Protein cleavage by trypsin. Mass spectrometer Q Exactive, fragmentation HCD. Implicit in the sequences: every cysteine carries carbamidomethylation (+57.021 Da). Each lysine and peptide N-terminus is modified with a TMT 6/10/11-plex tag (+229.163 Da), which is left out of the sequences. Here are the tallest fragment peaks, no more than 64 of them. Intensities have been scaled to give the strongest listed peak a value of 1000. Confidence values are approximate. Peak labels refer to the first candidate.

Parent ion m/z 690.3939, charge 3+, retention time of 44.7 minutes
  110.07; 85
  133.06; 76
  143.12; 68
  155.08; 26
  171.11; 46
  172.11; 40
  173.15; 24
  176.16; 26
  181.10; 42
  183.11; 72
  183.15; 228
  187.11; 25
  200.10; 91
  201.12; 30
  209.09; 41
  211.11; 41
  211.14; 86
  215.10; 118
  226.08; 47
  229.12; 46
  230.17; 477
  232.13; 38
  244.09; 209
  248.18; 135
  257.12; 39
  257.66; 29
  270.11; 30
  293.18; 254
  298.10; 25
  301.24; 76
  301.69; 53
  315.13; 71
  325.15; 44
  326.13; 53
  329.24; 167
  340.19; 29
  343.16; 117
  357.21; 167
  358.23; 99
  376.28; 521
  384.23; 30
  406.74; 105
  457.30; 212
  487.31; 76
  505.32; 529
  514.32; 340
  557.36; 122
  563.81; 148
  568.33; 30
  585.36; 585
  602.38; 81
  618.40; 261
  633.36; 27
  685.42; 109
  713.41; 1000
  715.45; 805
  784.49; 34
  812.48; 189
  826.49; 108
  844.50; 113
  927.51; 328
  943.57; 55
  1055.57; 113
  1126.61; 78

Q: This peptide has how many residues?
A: Length: 15 residues.

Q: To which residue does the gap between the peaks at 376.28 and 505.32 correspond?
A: Peak-to-peak difference 129.04; matches glutamate (E), residue mass 129.04.

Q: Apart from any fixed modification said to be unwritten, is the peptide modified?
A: None to report.

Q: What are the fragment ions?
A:
ion	m/z
b5	713.41
y4	715.45
b4	585.36
y2	505.32
y1	376.28
intact tag	230.17
b3	514.32
b7	927.51
y3	618.40
PL-CO internal	183.15
b2	457.30
DQ internal	244.09
b6	812.48
b1	329.24
a4	557.36
VD internal	215.10
QVD internal	343.16
b8	1055.57
y5	844.50
a5	685.42
y5-H2O	826.49
y4++	358.23
AQ internal	200.10
PL internal	211.14
b9	1126.61
a1	301.24
y2-H2O	487.31
DQA internal	315.13
AV-CO internal	143.12
y6	943.57
VE internal	229.12
AV internal	171.11
VE-H2O internal	211.11
AQ-CO internal	172.11
QGA internal	257.12
a6	784.49
VE-CO internal	201.12
b4-NH3	568.33
EPL internal	340.19
VD-CO internal	187.11

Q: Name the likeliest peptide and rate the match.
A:
* VQGAQVDQAVEPLEK (confidence 99%)

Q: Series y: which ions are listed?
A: y1, y2, y3, y4, y5 and y6.

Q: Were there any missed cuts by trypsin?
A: None present.

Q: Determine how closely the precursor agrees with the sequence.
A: Since the calculated m/z is 690.3929, the error works out to +1.4 ppm.